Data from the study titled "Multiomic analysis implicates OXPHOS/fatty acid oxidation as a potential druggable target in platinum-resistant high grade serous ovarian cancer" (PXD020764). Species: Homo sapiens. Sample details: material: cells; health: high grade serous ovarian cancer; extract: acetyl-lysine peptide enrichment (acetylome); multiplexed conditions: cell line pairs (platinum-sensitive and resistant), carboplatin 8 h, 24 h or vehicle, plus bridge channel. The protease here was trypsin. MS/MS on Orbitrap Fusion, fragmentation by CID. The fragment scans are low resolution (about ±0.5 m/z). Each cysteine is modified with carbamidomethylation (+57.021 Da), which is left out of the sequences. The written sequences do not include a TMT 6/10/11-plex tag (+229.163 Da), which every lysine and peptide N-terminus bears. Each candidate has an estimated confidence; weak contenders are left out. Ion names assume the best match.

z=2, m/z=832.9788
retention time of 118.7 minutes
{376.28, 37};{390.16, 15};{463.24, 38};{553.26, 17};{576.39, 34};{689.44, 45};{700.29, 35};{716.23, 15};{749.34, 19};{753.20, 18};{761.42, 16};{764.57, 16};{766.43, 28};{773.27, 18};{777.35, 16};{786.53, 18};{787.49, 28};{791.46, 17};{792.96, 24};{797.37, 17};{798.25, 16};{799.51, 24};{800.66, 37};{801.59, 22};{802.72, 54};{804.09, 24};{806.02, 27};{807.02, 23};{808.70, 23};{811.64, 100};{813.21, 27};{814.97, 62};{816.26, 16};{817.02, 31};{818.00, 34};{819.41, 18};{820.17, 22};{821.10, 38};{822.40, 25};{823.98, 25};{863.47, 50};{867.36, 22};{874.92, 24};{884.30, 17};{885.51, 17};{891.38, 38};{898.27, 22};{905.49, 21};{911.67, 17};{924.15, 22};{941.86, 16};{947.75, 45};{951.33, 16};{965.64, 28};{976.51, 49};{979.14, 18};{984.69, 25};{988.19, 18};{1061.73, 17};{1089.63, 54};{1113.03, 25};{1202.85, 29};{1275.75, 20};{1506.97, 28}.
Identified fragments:
376.28,y1
463.24,y2
576.39,y3
689.44,y4
802.72,y5
965.64,y6
1275.75,y8
390.16,b1
553.26,b2
700.29,b3
863.47,b4
976.51,b5
1089.63,b6
1202.85,b7
823.98,parent-H2O 2+
Candidate: CYFYLLISK [99%]
PTMs: only the fixed ones; Formula: C75[13C]8H127N13[15N]2O18S; Calculated mass: 1663.9413 Da; Mass error: +1.0 ppm; Explained intensity: 30%; Protein match: BRCA2 and CDKN1A-interacting protein (BCCIP, Q9P287); Residues: 216-224; Species: Homo sapiens; Order not fixed by the main ion series: none